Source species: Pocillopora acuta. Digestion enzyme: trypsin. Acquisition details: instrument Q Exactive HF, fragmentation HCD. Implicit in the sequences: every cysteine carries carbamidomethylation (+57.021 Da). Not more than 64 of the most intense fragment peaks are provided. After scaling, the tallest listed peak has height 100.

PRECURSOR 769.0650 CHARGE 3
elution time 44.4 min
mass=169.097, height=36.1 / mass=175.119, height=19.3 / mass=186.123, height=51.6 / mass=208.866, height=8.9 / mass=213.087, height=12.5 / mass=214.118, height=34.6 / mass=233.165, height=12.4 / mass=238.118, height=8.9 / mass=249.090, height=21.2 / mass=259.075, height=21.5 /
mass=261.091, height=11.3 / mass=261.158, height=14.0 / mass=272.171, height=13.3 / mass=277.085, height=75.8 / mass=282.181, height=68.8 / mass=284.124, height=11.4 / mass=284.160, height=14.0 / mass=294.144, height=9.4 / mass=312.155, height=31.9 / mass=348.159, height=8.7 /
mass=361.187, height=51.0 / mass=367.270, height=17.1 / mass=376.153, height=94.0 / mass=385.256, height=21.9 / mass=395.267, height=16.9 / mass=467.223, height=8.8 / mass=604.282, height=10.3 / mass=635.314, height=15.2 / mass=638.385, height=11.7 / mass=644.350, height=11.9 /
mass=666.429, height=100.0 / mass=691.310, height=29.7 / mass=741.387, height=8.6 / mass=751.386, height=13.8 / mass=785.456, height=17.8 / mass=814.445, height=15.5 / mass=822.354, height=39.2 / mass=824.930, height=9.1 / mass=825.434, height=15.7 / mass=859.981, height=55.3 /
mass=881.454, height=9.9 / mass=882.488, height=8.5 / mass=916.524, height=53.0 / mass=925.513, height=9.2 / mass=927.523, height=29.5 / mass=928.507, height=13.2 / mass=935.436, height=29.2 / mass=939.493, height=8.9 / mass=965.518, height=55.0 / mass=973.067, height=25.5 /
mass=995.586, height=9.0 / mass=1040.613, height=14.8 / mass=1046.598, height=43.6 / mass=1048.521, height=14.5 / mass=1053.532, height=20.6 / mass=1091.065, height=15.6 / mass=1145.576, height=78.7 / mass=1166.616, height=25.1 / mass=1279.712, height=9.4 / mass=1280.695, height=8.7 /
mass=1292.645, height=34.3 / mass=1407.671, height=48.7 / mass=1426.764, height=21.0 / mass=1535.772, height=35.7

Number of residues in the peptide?
19 residues.

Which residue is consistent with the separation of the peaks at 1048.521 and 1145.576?
That is a gap of 97.055, so it matches proline (P) (residue mass 97.053).

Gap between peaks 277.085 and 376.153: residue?
The peaks are 99.068 apart, matching valine (V) with residue mass 99.068.

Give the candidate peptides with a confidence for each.
M[+15.9949]EVPALIKDFPLLMSHYER
Estimated probability: 0.99
Other possibilities: none in contention

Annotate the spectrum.
175.12 = y1, 213.09 = b2-CH4SO, 249.09 = a2, 259.08 = b2-H2O, 277.09 = b2, 282.18 = internal-PAL, 312.16 = b3-CH4SO, 348.16 = a3, 376.15 = b3, 395.27 = internal-PALI, 467.22 = y3, 604.28 = y4, 638.39 = internal-PALIKD, 691.31 = y5, 822.35 = y6, 824.93 = y13 2+, 825.43 = y13 2+ isotope, 935.44 = y7, 965.52 = y16 2+, 1048.52 = y8, 1145.58 = y9, 1292.65 = y10, 1407.67 = y11, 1535.77 = y12

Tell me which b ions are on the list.
b2 and b3.

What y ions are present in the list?
y1, y3, y4, y5, y6, y7, y8, y9, y10, y11, y12, y13 and y16.